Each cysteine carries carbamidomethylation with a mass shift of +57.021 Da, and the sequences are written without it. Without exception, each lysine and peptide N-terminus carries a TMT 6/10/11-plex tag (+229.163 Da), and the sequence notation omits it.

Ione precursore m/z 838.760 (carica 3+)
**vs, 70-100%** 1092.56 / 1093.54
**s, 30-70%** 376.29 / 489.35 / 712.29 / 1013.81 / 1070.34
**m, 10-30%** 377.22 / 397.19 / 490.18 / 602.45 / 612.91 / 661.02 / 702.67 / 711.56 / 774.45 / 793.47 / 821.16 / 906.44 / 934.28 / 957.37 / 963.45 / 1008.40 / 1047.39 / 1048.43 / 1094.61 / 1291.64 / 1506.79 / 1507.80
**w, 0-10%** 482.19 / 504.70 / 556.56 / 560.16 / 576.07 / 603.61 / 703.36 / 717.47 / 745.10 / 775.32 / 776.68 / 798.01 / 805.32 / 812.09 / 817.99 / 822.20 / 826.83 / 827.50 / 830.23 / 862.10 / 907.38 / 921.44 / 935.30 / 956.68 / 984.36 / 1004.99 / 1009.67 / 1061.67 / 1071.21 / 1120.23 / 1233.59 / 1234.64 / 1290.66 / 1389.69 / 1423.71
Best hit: FCQQLGEPTSESM[Oxidation]GDILK
How sure: 0.99
Theoretical neutral mass: 2513.2548 Da
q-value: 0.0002
Neutral mass: 2513.258 Da
Stretches of unproven order: F1-Q4, P8-T9, S10-E11
Fragment matches:
1092.56 → b7
1093.54 → b7 M+1
712.29 → y11^2+
489.35 → y2
376.29 → y1
1070.34 → b17^2+
1013.81 → b16^2+
906.44 → b5
774.45 → y5
490.18 → y2 M+1
602.45 → y3
612.91 → y9^2+
397.19 → b4^2+
1507.80 → b11 M+1
793.47 → b4
963.45 → b6
1506.79 → b11
957.37 → b15^2+
1290.66 → b9
907.38 → b5 M+1
921.44 → y6
504.70 → y7^2+
776.68 → y12^2+
717.47 → y4

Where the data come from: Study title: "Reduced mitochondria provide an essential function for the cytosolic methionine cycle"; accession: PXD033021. Sample species: Paratrimastix pyriformis. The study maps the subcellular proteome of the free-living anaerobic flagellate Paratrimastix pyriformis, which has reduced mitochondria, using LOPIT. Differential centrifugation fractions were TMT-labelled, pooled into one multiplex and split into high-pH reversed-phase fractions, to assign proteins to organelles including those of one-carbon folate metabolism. Recorded for this sample: material: cells; tmt channels: differential centrifugation subcellular fractions (LOPIT). Digestion protease: trypsin. Run on Orbitrap Fusion, fragmented with CID. Fragment tolerance: 0.5 m/z.